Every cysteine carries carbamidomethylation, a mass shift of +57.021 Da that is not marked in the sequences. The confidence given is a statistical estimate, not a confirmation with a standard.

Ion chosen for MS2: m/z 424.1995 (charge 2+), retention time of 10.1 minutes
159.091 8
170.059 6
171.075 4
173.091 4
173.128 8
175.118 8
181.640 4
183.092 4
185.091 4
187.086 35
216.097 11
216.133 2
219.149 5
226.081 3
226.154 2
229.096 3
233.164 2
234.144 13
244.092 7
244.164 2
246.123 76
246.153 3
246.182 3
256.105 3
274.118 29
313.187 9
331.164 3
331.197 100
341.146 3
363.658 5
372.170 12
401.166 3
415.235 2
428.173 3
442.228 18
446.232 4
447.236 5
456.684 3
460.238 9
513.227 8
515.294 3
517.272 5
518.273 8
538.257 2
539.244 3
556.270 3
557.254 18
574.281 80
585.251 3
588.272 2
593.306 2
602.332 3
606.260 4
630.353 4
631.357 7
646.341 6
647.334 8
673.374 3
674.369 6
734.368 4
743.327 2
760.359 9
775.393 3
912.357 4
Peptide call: SWNEPSK
Confidence: confident
Precursor mass error: -3.2 ppm | Intensity explained: 67%
Fragment matches:
- 234.144: y2
- 331.197: y3
- 460.238: y4
- 574.281: y5
- 760.359: y6
- 274.118: b2
- 216.133: y2-H2O
- 313.187: y3-H2O
- 442.228: y4-H2O
- 556.270: y5-H2O
- 557.254: y5-NH3
- 743.327: y6-NH3
- 372.170: y6-NH3 2+
- 256.105: b2-H2O
- 246.123: a2
- 185.091: PS internal
- 216.097: NE-CO internal
- 226.081: NE-H2O internal
- 244.092: NE internal
- 341.146: NEP internal
- 428.173: NEPS internal
- 159.091: immonium W

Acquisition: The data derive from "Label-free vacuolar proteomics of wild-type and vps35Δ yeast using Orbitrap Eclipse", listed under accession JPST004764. organism=Saccharomyces cerevisiae. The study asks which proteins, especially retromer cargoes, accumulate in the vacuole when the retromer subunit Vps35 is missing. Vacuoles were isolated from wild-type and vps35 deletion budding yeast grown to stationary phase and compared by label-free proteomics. Digestion enzyme: trypsin. Peptides were fragmented with HCD and the spectra were recorded on Orbitrap Eclipse.